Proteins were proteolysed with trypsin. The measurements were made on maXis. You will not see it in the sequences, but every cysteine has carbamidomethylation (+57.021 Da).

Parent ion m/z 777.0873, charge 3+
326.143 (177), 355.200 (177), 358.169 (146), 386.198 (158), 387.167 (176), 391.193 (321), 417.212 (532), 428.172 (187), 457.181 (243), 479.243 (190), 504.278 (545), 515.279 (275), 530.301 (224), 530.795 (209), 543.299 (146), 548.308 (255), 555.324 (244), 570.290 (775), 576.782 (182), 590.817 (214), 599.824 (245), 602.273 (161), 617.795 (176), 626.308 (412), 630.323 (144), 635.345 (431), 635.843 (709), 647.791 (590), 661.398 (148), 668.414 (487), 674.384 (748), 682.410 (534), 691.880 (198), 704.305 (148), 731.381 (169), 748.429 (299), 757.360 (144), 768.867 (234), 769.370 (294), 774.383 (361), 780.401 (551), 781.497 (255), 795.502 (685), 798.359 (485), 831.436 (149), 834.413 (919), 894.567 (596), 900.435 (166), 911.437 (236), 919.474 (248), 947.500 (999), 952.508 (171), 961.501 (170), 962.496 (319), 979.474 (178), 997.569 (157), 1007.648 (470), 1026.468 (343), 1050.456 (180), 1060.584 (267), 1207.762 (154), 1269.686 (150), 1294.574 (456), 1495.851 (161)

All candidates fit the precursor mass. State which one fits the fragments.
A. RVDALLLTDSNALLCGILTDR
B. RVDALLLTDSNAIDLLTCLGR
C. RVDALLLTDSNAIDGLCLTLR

Select A (RVDALLLTDSNALLCGILTDR).

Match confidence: 99%
Marked peaks: y3 = 391.19, y4 = 504.28, y6 = 674.38, y7 = 834.41, y8 = 947.50, y9 = 1060.58, y9++ = 530.80, y15++ = 831.44, b5 = 555.32, b6 = 668.41, b7 = 781.50, b9 = 997.57, b11++ = 599.82, b12 = 1269.69, b12++ = 635.35, b13++ = 691.88, b14 = 1495.85, b14++ = 748.43, b11-H2O++ = 590.82
Another precursor seems to contribute: ALYSILVLPLVEPK, 2+, precursor 777.98. Ions: b5 = 548.31, b6 = 661.40, y6 = 682.41, y7 = 795.50, y8 = 894.57, y9 = 1007.65, y11 = 1207.76